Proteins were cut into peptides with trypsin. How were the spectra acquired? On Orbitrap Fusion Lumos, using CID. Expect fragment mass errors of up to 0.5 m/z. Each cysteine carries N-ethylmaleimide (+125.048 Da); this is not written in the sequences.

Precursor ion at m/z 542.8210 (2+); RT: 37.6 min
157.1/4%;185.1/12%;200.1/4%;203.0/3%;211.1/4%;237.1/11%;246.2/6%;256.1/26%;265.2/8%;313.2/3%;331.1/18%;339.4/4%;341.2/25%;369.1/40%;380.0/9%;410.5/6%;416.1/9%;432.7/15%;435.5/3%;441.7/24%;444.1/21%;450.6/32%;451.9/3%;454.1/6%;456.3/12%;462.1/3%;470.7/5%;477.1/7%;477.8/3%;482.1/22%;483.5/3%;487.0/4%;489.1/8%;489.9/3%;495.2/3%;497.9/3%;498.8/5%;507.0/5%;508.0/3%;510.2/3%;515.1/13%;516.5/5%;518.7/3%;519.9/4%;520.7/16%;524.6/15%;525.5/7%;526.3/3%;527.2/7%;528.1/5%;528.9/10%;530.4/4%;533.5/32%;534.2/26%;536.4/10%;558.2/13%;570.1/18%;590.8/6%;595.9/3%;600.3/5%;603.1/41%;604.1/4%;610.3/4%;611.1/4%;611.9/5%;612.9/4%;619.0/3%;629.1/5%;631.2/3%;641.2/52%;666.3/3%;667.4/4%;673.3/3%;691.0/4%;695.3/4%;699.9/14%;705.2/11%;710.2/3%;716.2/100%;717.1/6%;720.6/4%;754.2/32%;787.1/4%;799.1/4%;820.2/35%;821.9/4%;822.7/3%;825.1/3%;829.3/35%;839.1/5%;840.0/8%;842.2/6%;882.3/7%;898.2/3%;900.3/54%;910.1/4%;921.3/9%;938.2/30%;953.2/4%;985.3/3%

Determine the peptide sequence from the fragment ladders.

The 2+ precursor ion, m/z 542.8210, has neutral mass 1083.627 Da.

The y series is read from the C-terminus and starts from water plus a proton (19.018):
y? 489.1: +470.1 = a gap (residues unknown)
y? 603.1: +114.0 = N
y? 716.2: +113.1 = L/I
y? 829.3: +113.1 = L/I
y? 900.3: +71.0 = A
Between the last y ion and the whole peptide (MH+): 184.3 = a gap, perhaps A + L/I, or P + S

b ladder, starting at 1.007 for a proton, read from the N-terminus:
b2 185.1: +184.1 = a gap, perhaps A + L/I, or P + S
b3 256.1: +71.0 = A
b4 369.1: +113.0 = L/I
b5 482.1: +113.0 = L/I
b? 710.2: +228.1 = a gap (residues unknown)
b? 938.2: +228.0 = a gap (residues unknown)
The gap from the last b ion to the whole peptide (MH+, less water) is 128.4, which corresponds to K/Q

Joining the ladders at b 710.2 and y 489.1: 113.7 = N

Together the steps give <gap 184.1>ALLNN<gap 228.0>(K/Q), with each open stretch written as its mass. Leu and Ile weigh the same, so both are written L.

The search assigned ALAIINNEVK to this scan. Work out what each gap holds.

- AL: calculated 184.121, observed 184.1
- EV: calculated 228.111, observed 228.0
Peptide mass: 1083.629 Da (calculated).

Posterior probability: 99%
Matched peaks:
- y4, 489.1
- y5, 603.1
- y6, 716.2
- y7, 829.3
- y8, 900.3
- y8^2, 450.6
- b2, 185.1
- b3, 256.1
- b4, 369.1
- b5, 482.1
- b7, 710.2
- b9, 938.2
- y8-18, 882.3
- y8-18^2, 441.7
- b9-17, 921.3
- a4, 341.2
- p-18^2, 533.5
- y5+i, 604.1
- y6+i, 717.1